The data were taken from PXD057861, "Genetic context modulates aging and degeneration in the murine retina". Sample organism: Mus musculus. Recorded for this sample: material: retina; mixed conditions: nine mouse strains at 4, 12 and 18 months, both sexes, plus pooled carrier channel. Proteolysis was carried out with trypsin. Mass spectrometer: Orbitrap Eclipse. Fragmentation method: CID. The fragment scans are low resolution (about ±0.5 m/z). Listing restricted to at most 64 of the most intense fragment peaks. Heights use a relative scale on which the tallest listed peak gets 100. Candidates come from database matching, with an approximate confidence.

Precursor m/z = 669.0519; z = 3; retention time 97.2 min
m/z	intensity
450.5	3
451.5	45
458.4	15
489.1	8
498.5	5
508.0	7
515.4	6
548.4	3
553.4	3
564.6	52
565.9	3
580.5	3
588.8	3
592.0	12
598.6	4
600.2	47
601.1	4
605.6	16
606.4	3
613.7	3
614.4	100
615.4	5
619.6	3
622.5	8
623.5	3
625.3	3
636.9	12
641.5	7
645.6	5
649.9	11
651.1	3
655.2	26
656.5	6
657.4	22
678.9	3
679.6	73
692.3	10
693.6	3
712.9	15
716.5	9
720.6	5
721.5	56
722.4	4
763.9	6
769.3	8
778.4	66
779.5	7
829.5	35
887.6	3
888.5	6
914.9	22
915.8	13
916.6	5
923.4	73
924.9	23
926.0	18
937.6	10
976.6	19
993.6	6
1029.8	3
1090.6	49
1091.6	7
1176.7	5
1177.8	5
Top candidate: [TMTpro]-TFYIFNHVDIK[TMTpro]
Conf.: 99%
Modifications: a TMTpro tag on the N-terminus and a TMTpro tag on K11 | Formula: C84[13C]14H147N17[15N]4O23 | Monoisotopic mass: 2004.1330 Da | Intensity explained: 59% | Protein match: Transmembrane 9 superfamily member 2 (Tm9sf2, P58021) | Position in protein: 204-214 | Cleavage: one end was not made by the enzyme | Order not shown by the fragments: T1-F2
Peak assignments: 451.5 y1 | 458.4 y5++ | 489.1 b5++ | 515.4 y6++ | 553.4 b2 | 564.6 y2 | 605.6 b7-H2O++ | 614.4 b7++ | 645.6 y8++ | 655.2 b8-H2O++ | 679.6 y3 | 716.5 b3 | 721.5 b9++ | 778.4 b10++ or y4 | 829.5 b4 | 976.6 b5 | 1029.8 y6 | 1090.6 b6 | 1091.6 b6 iso1 | 1176.7 y7 | 1177.8 y7 iso1